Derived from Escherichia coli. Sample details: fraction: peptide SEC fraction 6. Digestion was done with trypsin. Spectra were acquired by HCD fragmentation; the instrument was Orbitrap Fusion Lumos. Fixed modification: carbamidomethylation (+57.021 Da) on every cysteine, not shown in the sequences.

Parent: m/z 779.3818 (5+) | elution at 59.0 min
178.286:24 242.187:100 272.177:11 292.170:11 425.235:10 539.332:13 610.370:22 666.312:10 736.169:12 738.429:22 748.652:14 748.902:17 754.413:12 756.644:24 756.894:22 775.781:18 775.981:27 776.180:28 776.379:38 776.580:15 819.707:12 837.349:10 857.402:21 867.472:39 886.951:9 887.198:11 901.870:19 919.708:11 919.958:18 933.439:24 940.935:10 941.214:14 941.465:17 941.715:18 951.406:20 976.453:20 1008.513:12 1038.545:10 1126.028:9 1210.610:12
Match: M(+15.99)SM(+15.99)GHEVVGHWFNEEVKENLALLDEVEQAAHALK
Estimated probability: 0.90
Alternatives: none
Mods: oxidation on M1 and oxidation on M3
Calculated mass: 3891.8560 Da
Mass error: +4.3 ppm
Explained intensity: 63%
Cleavages seen: 13 of 33
Protein match: UPF0231 protein YacL (yacL, P0A8E6)
Protein positions: 17-50
Protein's organism: Escherichia coli
Labelled peaks:
- 242.187: y_2-H2O
- 425.235: y_8-H2O++
- 539.332: y_5
- 610.370: y_6
- 738.429: y_7
- 754.413: y_14++
- 775.781: precursor-H2O^5
- 775.981: precursor-NH3^5
- 776.180: precursor-NH3^5 iso1
- 776.379: precursor-NH3^5 iso2
- 776.580: precursor-NH3^5 iso3
- 819.707: b_21+++
- 837.349: b_14++
- 857.402: b_22+++
- 867.472: y_8
- 901.870: b_15++
- 933.439: b_24+++
- 951.406: b_16++
- 976.453: b_25+++
- 1210.610: y_11